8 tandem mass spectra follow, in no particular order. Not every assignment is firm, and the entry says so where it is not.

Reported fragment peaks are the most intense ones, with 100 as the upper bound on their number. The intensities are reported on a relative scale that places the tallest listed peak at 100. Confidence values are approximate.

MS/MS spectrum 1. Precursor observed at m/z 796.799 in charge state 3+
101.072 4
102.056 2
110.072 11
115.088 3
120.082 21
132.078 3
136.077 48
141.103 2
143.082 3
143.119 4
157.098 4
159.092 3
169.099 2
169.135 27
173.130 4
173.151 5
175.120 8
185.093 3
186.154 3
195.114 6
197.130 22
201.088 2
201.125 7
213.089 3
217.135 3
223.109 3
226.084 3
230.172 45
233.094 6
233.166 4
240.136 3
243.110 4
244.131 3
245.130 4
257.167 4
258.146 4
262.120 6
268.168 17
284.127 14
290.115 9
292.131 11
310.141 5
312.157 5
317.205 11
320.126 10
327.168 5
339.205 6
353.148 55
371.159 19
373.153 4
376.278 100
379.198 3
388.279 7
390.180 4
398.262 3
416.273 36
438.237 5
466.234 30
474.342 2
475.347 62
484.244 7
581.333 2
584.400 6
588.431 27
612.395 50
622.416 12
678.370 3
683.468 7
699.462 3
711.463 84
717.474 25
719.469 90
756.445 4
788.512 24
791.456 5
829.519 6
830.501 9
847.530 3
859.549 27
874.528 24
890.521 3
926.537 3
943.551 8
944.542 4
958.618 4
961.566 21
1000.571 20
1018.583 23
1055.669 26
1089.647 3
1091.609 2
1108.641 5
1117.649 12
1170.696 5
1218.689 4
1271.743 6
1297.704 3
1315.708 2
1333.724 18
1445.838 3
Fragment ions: y1 376.28 | y2 475.35 | y3 588.43 | y4 717.47 | y5 788.51 | y6 859.55 | y7 958.62 | y8 1055.67 | y9 1170.70 | y10 1271.74 | b1 317.21 | b2 416.27 | b4 612.40 | b5 711.46 | b6 874.53 | b7 961.57 | b8 1018.58 | b9 1117.65 | b10 1218.69 | b11 1333.72 | y4-H2O 699.46 | b2-H2O 398.26 | b7-H2O 943.55 | b8-H2O 1000.57 | b11-H2O 1315.71 | a2 388.28 | a4 584.40 | a5 683.47 | AA-CO internal 115.09 | AA internal 143.08 | GV internal 157.10 | VP-CO internal 169.14 | VT-CO internal 173.13 | DP-CO internal 185.09 | VP internal 197.13 | AQ(deam) internal 201.09 | VT internal 201.13 | DP internal 213.09 | GVT-H2O internal 240.14 | SGV internal 244.13 | GVT internal 258.15 | PVA internal 268.17 | DPV internal 312.16 | PVAA internal 339.21 | PVAAQ(deam)L internal 581.33 | Imm-Y 136.08 | intact tag 230.17
Ranked matches:
#1 (tmt)-SVPVVYSGVTDPVAAQ(deam)LVK(tmt) | 99%

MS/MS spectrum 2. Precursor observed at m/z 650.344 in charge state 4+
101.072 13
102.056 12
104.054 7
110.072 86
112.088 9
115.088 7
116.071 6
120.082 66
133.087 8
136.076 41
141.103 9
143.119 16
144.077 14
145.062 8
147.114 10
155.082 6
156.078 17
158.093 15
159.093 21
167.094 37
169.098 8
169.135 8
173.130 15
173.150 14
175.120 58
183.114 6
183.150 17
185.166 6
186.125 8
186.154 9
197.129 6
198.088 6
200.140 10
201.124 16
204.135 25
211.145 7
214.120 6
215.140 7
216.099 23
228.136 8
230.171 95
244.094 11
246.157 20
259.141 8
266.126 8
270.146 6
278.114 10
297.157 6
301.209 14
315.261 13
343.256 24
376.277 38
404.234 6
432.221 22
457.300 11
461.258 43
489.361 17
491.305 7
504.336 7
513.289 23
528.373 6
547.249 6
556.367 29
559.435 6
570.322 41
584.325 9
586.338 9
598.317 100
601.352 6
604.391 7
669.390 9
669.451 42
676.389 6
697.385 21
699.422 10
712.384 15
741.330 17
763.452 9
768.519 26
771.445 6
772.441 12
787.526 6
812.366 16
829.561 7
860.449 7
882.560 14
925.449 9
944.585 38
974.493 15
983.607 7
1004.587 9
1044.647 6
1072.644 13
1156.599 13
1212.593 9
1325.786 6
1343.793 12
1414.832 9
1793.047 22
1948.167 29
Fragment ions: y1 175.12 | y2 246.16 | y4 432.22 | y5 547.25 | y6 741.33 | y7 812.37 | y8 925.45 | y11 1212.59 | b2 404.23 | b3 461.26 | b4 598.32 | b5 697.39 | b6 860.45 | b7 974.49 | y1-NH3 158.09 | b9-H2O 1156.60 | a4 570.32 | a5 669.39 | Imm-E 102.06 | Imm-H 110.07 | Imm-R-NH3 112.09 | Imm-Y 136.08 | intact tag 230.17
Ranked matches:
#1 (tmt)-SSGHVYNLSLVSSLIAH(cam)DGEAR | 75%

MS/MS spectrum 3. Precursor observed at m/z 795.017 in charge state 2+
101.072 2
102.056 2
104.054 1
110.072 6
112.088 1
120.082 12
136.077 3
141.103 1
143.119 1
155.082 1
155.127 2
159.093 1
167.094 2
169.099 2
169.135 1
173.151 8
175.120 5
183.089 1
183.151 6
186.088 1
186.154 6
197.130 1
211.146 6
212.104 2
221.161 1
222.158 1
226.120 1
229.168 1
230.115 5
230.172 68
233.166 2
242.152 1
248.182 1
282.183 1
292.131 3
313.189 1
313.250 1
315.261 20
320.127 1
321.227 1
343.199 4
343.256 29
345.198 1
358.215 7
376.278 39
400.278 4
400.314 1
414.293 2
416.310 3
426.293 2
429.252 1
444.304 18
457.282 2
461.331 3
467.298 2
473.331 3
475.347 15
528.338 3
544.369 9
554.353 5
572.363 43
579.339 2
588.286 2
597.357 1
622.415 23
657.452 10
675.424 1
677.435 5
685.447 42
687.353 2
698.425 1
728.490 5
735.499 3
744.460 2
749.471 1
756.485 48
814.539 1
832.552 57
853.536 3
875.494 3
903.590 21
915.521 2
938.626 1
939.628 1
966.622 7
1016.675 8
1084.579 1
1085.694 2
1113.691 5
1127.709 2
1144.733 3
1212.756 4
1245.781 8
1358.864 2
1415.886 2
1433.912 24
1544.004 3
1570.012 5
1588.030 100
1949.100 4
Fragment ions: y1 376.28 | y2 475.35 | y3 622.42 | y4 735.50 | y5 832.55 | y6 903.59 | y7 1016.68 | y8 1144.73 | y9 1245.78 | b1 343.26 | b2 444.30 | b3 572.36 | b4 685.45 | b5 756.49 | b6 853.54 | b7 966.62 | b8 1113.69 | b9 1212.76 | y8-NH3 1127.71 | b2-H2O 426.29 | b3-H2O 554.35 | a1 315.26 | a2 416.31 | a3 544.37 | a4 657.45 | a5 728.49 | a7 938.63 | a8 1085.69 | precursor 1588.03 | AP-CO internal 141.10 | AP internal 169.10 | PI-CO internal 183.15 | PI internal 211.15 | TQ-H2O internal 212.10 | TQ internal 230.12 | QL internal 242.15 | LAP internal 282.18 | QLA internal 313.19 | TQL internal 343.20 | PIF internal 358.22 | APIF internal 429.25 | PIFV internal 457.28 | Imm-Q 101.07 | Imm-F 120.08 | intact tag 230.17 | a7 isotope 939.63
Ranked matches:
#1 (tmt)-LTQLAPIFVK(tmt) via the M+1 peak | 99%

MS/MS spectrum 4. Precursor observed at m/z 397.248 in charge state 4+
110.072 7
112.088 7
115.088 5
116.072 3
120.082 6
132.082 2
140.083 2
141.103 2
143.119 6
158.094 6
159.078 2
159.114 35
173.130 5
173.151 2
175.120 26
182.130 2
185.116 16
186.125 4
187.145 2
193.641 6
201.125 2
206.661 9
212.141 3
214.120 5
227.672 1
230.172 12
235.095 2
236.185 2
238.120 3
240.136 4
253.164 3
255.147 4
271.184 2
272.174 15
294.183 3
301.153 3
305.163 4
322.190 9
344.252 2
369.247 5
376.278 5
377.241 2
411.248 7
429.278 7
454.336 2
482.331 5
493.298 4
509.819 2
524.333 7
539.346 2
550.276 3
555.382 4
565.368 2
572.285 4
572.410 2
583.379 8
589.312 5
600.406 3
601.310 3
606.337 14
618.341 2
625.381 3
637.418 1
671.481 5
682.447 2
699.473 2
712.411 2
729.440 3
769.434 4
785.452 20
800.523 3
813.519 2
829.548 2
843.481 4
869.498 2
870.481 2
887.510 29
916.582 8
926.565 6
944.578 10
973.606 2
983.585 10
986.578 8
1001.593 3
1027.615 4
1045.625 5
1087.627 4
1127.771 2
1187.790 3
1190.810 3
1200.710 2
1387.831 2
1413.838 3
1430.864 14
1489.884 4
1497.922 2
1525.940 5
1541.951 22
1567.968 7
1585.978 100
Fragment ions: y1 175.12 | y2 272.17 | y4++ 271.18 | y6 729.44 | y8 887.51 | y9 986.58 | y10 1087.63 | y11 1200.71 | b1++ 193.64 | b3 600.41 | b4 699.47 | b5 800.52 | b6++ 429.28 | b7 944.58 | b8 1045.63 | y1-NH3 158.09 | y2-NH3 255.15 | y3-NH3 411.25 | y4-NH3 524.33 | y5-NH3 625.38 | y6-NH3 712.41 | y7-NH3 769.43 | y8-H2O 869.50 | y8-NH3 870.48 | b2-NH3 482.33 | b3-NH3 583.38 | b4-NH3 682.45 | b7-H2O 926.57 | b8-H2O 1027.62 | a3 572.41 | a4 671.48 | a7 916.58 | precursor 1585.98 | Imm-R-NH3 112.09 | intact tag 230.17
Ranked matches:
#1 (tmt)-RITVTGSTLRPR | 99%

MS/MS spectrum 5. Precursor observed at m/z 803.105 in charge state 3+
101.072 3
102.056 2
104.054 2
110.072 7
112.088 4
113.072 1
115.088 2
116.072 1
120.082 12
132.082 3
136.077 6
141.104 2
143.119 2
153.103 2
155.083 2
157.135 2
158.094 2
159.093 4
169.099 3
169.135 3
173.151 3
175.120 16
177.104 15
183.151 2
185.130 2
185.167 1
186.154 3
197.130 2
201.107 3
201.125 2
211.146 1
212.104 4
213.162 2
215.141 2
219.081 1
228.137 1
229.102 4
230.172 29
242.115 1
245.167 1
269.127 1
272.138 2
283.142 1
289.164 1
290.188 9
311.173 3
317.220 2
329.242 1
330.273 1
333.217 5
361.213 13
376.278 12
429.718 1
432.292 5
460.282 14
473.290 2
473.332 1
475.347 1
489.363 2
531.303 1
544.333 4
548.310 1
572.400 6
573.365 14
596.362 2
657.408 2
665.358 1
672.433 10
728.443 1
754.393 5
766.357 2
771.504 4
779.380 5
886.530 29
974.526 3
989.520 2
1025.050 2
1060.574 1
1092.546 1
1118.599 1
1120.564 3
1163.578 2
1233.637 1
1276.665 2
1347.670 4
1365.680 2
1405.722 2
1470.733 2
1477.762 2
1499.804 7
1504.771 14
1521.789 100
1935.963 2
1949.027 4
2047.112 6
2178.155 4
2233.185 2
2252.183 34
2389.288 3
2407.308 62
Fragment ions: y1 175.12 | y2 289.16 | y4 473.29 | y6 657.41 | y7 728.44 | y15 1499.80 | y19++ 974.53 | y20 2047.11 | b1 361.21 | b2 460.28 | b3 573.37 | b4 672.43 | b5 771.50 | b20 2233.19 | y1-NH3 158.09 | y2-NH3 272.14 | b8-H2O 1118.60 | a1 333.22 | a2 432.29 | precursor 2407.31 | Imm-M 104.05 | Imm-R-NH3 112.09 | intact tag 230.17
Ranked matches:
#1 (tmt)-MVIVVDPMLATGNSAIAALNR, carrying a sodium ion in place of a proton (+21.982 Da) at an undetermined site | 90%

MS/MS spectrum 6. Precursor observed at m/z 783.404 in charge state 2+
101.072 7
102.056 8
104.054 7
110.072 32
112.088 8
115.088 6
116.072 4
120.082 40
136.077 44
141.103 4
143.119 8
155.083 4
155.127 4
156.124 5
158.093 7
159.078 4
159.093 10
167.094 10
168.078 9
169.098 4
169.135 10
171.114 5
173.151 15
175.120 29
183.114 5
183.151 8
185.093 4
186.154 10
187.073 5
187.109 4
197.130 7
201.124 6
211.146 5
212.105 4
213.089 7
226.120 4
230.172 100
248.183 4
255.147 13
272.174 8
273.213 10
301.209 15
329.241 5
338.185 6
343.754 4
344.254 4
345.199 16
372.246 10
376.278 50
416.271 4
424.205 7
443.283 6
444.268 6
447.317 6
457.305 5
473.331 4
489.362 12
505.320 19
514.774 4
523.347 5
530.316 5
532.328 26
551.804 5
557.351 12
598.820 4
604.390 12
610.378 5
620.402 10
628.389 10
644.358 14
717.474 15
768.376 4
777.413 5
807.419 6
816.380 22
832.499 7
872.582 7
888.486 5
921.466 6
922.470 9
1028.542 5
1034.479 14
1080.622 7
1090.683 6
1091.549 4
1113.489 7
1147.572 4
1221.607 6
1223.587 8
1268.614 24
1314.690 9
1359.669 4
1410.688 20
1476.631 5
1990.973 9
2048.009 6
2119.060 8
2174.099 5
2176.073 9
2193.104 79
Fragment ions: y1 175.12 | y2 272.17 | y4 532.33 | y10 1221.61 | b1 345.20 | b2 444.27 | b3 557.35 | b4 628.39 | b7 1034.48 | b8 1147.57 | y1-NH3 158.09 | y2-NH3 255.15 | b4-H2O 610.38 | a2 416.27 | Imm-M 104.05 | Imm-R-NH3 112.09 | Imm-F 120.08 | intact tag 230.17
Ranked matches:
#1 (tmt)-DVLAMC(cam)DLFPR | 99%

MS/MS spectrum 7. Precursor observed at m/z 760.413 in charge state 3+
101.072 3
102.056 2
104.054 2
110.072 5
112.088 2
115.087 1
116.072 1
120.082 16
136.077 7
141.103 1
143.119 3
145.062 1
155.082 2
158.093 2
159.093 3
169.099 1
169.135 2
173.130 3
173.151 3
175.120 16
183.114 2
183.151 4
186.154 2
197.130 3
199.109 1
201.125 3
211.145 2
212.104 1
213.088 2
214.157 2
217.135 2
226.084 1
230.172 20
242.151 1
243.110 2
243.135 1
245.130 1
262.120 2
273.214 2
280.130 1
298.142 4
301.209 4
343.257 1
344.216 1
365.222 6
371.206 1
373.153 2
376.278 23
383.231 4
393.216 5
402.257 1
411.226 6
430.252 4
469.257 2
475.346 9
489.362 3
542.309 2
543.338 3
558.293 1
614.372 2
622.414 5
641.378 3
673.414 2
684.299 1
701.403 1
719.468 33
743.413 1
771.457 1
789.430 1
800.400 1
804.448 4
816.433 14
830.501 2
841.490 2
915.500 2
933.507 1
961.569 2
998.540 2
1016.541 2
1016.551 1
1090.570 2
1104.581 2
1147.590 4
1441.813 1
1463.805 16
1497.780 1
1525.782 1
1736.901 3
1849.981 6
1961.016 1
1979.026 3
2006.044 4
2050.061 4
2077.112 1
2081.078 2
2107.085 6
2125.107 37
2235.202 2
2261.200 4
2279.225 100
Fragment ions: none made
Ranked matches: none found

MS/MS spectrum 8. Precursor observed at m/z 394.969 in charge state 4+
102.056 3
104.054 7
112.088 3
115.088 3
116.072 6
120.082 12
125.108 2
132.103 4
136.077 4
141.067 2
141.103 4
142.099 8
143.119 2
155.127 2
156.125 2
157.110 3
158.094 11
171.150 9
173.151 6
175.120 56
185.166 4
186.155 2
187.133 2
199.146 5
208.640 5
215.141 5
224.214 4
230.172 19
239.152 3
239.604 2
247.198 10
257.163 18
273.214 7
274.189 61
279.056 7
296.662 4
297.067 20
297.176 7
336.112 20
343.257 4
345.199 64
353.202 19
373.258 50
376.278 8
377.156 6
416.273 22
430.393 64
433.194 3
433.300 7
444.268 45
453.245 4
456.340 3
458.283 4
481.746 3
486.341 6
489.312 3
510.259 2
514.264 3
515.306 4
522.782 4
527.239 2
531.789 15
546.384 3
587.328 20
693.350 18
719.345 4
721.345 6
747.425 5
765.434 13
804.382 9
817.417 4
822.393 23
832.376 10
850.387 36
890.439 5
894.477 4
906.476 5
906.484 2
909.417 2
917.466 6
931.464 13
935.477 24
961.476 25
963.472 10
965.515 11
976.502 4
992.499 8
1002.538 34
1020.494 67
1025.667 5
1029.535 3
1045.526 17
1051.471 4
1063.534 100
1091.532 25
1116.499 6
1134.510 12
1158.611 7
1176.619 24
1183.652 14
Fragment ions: y1 175.12 | y2 274.19 | y3 373.26 | y3++ 187.13 | y4 486.34 | y8 894.48 | y9 965.52 | y10++ 531.79 | b1 345.20 | b2 444.27 | b3 515.31 | b6 850.39 | b7 963.47 | b8 1020.49 | b9 1091.53 | y1-H2O 157.11 | y1-NH3 158.09 | y2-NH3 257.16 | y10-H2O++ 522.78 | b6-H2O 832.38 | a2 416.27 | a6 822.39 | a7 935.48 | a8 992.50 | a9 1063.53 | VV-CO internal 171.15 | VV internal 199.15 | Imm-R-NH3 112.09 | intact tag 230.17
Ranked matches:
#1 (tmt)-DVAPAELGALVVR + a calcium ion in place of two protons (+37.947 Da) (site open) | 90%

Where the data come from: In terms of species, the sample is from Cupriavidus necator H16. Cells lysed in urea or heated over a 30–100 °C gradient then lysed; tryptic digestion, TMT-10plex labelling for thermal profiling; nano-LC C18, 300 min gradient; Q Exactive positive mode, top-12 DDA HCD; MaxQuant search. Proteins were proteolysed with trypsin. Note that the instrument was Q Exactive. The software merged each recognised isotope cluster into one peak at charge 1.